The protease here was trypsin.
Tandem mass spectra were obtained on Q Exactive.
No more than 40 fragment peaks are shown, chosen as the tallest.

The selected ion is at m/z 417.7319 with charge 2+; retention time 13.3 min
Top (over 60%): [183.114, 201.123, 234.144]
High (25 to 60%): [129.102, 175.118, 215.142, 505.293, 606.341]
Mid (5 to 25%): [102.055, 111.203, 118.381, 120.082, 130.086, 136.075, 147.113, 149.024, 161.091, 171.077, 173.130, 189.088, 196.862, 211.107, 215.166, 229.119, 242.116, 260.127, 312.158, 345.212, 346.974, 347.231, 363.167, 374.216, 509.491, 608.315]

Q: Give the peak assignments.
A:
* 102.055 = a_1
* 129.102 = y_1-H2O
* 130.086 = y_1-NH3
* 147.113 = y_1
* 161.091 = internal TS-CO
* 171.077 = internal TS-H2O
* 189.088 = internal TS
* 201.123 = a_2
* 211.107 = b_2-H2O
* 229.119 = b_2
* 234.144 = y_2
* 260.127 = internal TSA
* 312.158 = b_3-H2O
* 347.231 = y_3
* 505.293 = y_5
* 606.341 = y_6

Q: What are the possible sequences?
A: {"EVTSAISK": "high, 99%"}

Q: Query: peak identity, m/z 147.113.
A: The peak at m/z 147.113 is the ion y_1, which here means the last residue (K), charge 1+.